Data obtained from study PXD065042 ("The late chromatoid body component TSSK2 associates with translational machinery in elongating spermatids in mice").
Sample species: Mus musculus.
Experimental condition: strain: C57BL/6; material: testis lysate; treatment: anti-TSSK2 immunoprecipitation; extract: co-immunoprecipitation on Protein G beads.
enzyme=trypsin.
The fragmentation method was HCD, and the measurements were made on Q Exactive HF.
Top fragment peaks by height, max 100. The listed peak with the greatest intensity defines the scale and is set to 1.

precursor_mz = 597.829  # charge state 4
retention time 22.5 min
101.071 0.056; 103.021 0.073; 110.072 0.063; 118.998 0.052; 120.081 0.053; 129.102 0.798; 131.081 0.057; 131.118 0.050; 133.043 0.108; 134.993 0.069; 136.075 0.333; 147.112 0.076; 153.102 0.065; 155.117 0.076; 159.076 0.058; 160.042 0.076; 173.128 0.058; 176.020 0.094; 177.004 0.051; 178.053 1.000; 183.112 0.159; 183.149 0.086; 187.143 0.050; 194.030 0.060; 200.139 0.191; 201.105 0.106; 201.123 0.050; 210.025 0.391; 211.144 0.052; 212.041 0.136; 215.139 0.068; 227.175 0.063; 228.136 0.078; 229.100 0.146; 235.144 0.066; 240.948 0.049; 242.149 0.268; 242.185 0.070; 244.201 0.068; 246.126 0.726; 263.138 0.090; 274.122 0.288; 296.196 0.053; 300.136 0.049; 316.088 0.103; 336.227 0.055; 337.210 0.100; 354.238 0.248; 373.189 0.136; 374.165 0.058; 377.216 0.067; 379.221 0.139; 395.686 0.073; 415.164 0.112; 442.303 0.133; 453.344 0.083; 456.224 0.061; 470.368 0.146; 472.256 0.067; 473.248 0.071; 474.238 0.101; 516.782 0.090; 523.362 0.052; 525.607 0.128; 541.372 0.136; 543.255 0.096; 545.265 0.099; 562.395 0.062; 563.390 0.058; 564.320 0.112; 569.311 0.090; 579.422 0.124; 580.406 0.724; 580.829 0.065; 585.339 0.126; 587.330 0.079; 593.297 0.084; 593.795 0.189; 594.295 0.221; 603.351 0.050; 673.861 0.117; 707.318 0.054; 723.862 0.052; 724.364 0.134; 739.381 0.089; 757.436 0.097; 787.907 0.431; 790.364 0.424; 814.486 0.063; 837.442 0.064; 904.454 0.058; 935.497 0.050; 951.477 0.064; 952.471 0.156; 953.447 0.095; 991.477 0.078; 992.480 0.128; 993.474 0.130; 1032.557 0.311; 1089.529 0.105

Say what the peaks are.
129.102 y_1-18 | 246.126 a_2 | 787.907 y_14^2+ | 1032.557 y_9 | 274.122 b_2 | 373.189 b_3 | 442.303 int VTLK | 525.607 y_14^3+ | 673.861 y_12^2+ | 415.164 int PMAD | 564.320 y_4 | 133.043 a_1 | 474.238 b_4 | 543.255 int PMADK | 516.782 y_9^2+ | 569.311 b_5-18 | 739.381 y_13^2+ | 147.112 y_1 | 580.829 y_10^2+ | 837.442 y_15^2+ | 814.486 b_7 | 456.224 b_4-18 | 120.081 imm(F) | 935.497 y_8 | 300.136 int PMA

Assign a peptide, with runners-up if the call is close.
C(+57.02)LVTLKVPMADKPGNTVNFRK
ID confidence: almost certain
Could also be: none